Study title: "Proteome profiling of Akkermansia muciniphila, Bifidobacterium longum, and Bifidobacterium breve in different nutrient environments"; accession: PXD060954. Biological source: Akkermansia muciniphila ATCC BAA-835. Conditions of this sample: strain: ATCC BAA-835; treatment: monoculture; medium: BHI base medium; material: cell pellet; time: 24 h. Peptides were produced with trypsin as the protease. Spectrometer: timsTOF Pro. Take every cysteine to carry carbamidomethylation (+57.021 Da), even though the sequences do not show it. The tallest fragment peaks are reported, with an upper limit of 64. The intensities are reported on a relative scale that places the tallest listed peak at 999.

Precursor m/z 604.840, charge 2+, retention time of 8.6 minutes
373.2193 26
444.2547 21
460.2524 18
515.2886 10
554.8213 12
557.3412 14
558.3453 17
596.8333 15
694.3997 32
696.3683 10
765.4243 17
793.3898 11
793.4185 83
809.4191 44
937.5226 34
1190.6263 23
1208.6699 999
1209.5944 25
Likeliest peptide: TGLKDHLAPTR [99%]
Monoisotopic mass: 1207.6673 Da
Share of listed intensity explained: 84%
Bond coverage: 6 of 10
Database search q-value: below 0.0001
Protein match: Fe-S metabolism associated SufE (Amuc_1753, B2UML5)
Residues: 107-117
Taxon: Akkermansia muciniphila
Identified fragments:
m/z 373.2193: y3
m/z 444.2547: y4
m/z 557.3412: y5
m/z 694.3997: y6
m/z 765.4243: b7
m/z 809.4191: y7
m/z 937.5226: y8
m/z 1208.6699: precursor